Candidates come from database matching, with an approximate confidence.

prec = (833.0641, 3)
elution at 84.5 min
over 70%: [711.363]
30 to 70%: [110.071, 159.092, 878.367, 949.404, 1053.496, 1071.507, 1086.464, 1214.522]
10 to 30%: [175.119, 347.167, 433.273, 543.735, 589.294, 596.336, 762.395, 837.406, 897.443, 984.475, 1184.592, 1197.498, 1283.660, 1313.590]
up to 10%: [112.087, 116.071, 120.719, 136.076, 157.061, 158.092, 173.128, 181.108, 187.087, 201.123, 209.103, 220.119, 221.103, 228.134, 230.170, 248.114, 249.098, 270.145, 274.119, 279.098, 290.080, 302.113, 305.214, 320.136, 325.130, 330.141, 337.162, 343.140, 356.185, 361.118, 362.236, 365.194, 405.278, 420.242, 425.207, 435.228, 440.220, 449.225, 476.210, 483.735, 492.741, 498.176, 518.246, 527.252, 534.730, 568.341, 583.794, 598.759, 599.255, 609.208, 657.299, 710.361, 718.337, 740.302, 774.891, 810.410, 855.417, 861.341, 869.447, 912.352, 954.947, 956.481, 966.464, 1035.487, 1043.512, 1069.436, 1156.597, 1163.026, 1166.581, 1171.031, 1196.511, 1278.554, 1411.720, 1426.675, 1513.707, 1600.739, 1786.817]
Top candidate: (+304.21)-GAYDWSSIVQHAC(+57.02)ELEGDR (confidence 0.99)
Modified residues: a TMTpro tag on the N-terminus and carbamidomethylation on C13; Chemical formula: C101[13C]7H162N28[15N]2O36S; Monoisotopic mass: 2496.1664 Da; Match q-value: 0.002; Species: Mus musculus; Observed mass: 2496.170 Da; Specificity: one end was not made by the enzyme
Assigned peaks:
| m/z | ion |
|---|---|
| 110.071 | immonium H |
| 112.087 | immonium R-17 |
| 136.076 | immonium Y |
| 158.092 | y1-17 |
| 159.092 | immonium W |
| 173.128 | int SI-28 |
| 175.119 | y1 |
| 181.108 | int HA-28 |
| 201.123 | int SI |
| 209.103 | int HA |
| 228.134 | int VQ |
| 274.119 | int WS |
| 279.098 | int YD |
| 290.080 | int C(+57.02)E |
| 302.113 | int DW |
| 305.214 | cleaved tag |
| 330.141 | y3-17 |
| 337.162 | int QHA |
| 347.167 | y3 |
| 361.118 | int AC(+57.02)E |
| 362.236 | b1 |
| 365.194 | int VQH |
| 405.278 | a2 |
| 433.273 | b2 |
| 476.210 | y4 |
| 498.176 | int HAC(+57.02)E |
| 534.730 | y9-18^2 |
| 543.735 | y9^2 |
| 568.341 | a3 |
| 589.294 | y5 |
| 596.336 | b3 |
| 598.759 | y10-18^2 |
| 599.255 | y10-17^2 |
| 657.299 | y11^2 |
| 711.363 | b4 |
| 718.337 | y6 |
| 774.891 | b11^2 |
| 810.410 | b12^2 |
| 861.341 | y7-17 |
| 869.447 | a5 |
| 878.367 | y7 |
| 897.443 | b5 |
| 949.404 | y8 |
| 954.947 | b14^2 |
| 956.481 | a6 |
| 966.464 | b6-18 |
| 984.475 | b6 |
| 1043.512 | a7 |
| 1053.496 | b7-18 |
| 1069.436 | y9-17 |
| 1071.507 | b7 |
| 1086.464 | y9 |
| 1156.597 | a8 |
| 1166.581 | b8-18 |
| 1184.592 | b8 |
| 1196.511 | y10-18 |
| 1197.498 | y10-17 |
| 1214.522 | y10 |
| 1283.660 | b9 |
| 1313.590 | y11 |
| 1411.720 | b10 |
| 1426.675 | y12 |
| 1513.707 | y13 |
| 1600.739 | y14 |
| 1786.817 | y15 |

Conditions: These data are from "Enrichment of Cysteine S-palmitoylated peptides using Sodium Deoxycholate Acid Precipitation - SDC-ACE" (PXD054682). The study's record names Acyrthosiphon pisum and Mus musculus. Conditions of this sample: material: tissue membrane protein fraction (pooled TMT mix of six tissues); tmt channels: kidney, heart, brain, liver, brown adipose tissue, white adipose tissue (2 replicates each), tissue mixture; extract: SDC-ACE enriched de-palmitoylated peptides; method: TMTpro labelling, high pH RP fractionation, Orbitrap Exploris 480, HCD; fraction: high pH fraction 04. Peptides were generated by digestion with trypsin. Which fragmentation method? HCD.